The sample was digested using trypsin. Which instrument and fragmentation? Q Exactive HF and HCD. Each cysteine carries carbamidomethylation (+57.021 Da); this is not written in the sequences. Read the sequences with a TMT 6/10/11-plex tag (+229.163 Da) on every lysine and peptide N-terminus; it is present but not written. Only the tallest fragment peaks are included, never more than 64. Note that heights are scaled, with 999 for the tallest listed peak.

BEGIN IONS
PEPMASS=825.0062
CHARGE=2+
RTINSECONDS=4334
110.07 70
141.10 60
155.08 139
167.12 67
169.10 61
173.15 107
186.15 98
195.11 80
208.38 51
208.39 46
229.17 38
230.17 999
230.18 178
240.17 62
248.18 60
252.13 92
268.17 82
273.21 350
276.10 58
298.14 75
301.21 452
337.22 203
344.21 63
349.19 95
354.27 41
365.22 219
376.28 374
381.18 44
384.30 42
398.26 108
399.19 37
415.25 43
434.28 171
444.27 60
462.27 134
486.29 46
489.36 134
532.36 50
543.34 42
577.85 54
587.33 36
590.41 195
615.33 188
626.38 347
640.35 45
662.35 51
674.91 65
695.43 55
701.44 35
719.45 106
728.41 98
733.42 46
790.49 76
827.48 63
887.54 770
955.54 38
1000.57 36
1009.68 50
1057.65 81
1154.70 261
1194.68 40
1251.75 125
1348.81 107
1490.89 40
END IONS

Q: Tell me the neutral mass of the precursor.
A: Take the m/z, subtract 1.00728, multiply what remains by 2, and you get 1647.998 Da.

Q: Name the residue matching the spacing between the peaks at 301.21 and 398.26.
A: The difference is 97.05, which corresponds to proline (P), residue mass 97.05.

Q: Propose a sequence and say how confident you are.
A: APPPGLPAETIK, 99%

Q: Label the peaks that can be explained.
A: 141.10: PA-CO internal | 155.08: PG internal | 167.12: PP-CO internal | 169.10: PA internal | 195.11: PP internal | 230.17: tag ion | 252.13: PPG internal | 268.17: PGL internal | 273.21: a1 | 298.14: PAE internal | 301.21: b1 | 349.19: PPPG internal | 365.22: PPGL internal | 376.28: y1 | 398.26: b2 | 399.19: PAET internal | 444.27: y6^2+ | 462.27: PPPGL internal | 489.36: y2 | 577.85: y9^2+ | 590.41: y3 | 626.38: y10^2+ | 674.91: y11^2+ | 701.44: y4-H2O | 719.45: y4 | 790.49: y5 | 887.54: y6 | 1057.65: y8 | 1154.70: y9 | 1251.75: y10 | 1348.81: y11

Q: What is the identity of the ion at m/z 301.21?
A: Peak m/z 301.21 -> b1: the first residue (A), charge 1+.

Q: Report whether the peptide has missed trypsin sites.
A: No missed sites.

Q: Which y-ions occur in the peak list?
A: y1, y2, y3, y4, y5, y6, y8, y9, y10 and y11.